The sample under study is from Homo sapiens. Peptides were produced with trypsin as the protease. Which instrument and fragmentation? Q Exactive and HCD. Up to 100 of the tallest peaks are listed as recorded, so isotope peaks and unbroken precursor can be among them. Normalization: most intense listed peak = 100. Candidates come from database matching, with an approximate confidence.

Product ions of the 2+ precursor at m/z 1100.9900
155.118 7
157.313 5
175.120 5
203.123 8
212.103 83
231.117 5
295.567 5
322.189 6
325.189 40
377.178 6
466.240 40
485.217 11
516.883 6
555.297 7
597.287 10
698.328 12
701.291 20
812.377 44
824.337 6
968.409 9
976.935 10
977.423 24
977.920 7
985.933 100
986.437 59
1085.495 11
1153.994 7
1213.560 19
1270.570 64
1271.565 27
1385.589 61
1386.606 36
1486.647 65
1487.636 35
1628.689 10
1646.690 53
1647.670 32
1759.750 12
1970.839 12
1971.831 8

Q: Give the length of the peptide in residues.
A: The peptide is 19 residues long.

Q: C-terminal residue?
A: Arginine, symbol R.

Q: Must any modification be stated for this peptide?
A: Yes - carbamidomethylation on C6, deamidation on N8 and carbamidomethylation on C11.

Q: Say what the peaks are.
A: 175.120 is y1 +R, 322.189 is y2 +F, 466.240 is y4 +GS, 597.287 is y5 +M, 698.328 is y6 +T, 812.377 is y7 +N, 1085.495 is y9 +C[Carbamidomethyl]I, 1213.560 is y10 +Q, 1270.570 is y11 +G, 1385.589 is y12 +N[Deamidated], 1486.647 is y13 +T, 1646.690 is y14 +C[Carbamidomethyl], 1759.750 is y15 +L, 1970.839 is y17 +PN, 985.933 is y17^2, 231.117 is b2 +VM, 555.297 is b5 +PNL, 1628.689 is y14-H2O, 976.935 is y17-H2O^2, 977.423 is y17-NH3^2, 203.123 is a2, 212.103 is internal-PN, 325.189 is internal-PNL, 485.217 is internal-PNLC[Carbamidomethyl], 701.291 is internal-PNLC[Carbamidomethyl]TN[Deamidated], 977.920 is y17-NH3^2 isotope, 986.437 is y17^2 isotope, 1271.565 is y11 isotope, 1971.831 is y17 isotope

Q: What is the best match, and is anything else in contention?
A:
- VMPNLC[Carbamidomethyl]TN[Deamidated]GQC[Carbamidomethyl]INTMGSFR 0.99

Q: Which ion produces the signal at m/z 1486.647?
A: That's y13 at m/z 1486.647, in other words the last 13 residues (TNGQCINTMGSFR), charge 1+.

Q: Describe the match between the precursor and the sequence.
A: From the calculated m/z, 1100.9840, an error of +5.5 ppm follows.

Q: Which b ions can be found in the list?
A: b2 and b5.